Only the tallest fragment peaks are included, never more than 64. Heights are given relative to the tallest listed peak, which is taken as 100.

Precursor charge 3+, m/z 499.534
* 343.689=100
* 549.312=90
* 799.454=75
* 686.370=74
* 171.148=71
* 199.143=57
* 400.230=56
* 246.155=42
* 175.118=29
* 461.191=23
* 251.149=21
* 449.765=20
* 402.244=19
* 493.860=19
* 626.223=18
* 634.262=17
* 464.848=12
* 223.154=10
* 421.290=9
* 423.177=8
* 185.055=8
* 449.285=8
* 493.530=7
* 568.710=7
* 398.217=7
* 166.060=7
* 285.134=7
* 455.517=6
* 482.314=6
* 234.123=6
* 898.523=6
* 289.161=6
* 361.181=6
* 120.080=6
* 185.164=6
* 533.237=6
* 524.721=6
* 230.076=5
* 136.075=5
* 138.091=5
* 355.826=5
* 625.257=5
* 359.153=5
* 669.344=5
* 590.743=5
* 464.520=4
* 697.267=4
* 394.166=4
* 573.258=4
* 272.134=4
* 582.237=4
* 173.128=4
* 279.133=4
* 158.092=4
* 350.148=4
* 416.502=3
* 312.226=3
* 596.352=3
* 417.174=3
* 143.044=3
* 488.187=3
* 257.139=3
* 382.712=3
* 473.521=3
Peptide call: DNSDQIVNPDDAR with a calcium ion in place of two protons (+37.947 Da); the site is not settled, 90%
Protein match: dolichyl-phosphooligosaccharide-protein glycotransferase (NVIE_025270, A0A060HUN4)
Neutral mass: 1495.580 Da
Fragment matches:
175.118,y1 +R
246.155,y2 +A
361.181,y3 +D
533.237,y9++
590.743,y10++ +D
394.166,y10+++
634.262,y11++ +S
423.177,y11+++
461.191,y12+++ +N
230.076,b2 +DN
158.092,y1-NH3
524.721,y9-NH3++
582.237,y10-NH3++
625.257,y11-H2O++
493.530,precursor-H2O+++
493.860,precursor-NH3+++

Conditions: Material from Nitrososphaera viennensis EN76 was analysed. The sample: strain: EN76; material: membrane protein complex (ammonia monooxygenase band); treatment: DSSO cross-linking; medium: freshwater medium with ammonium chloride and pyruvate, continuous culture; extract: DDM membrane extract, BN-PAGE band 7. Digest: trypsin. Instrument used: Q Exactive HF. Fragmentation used: HCD.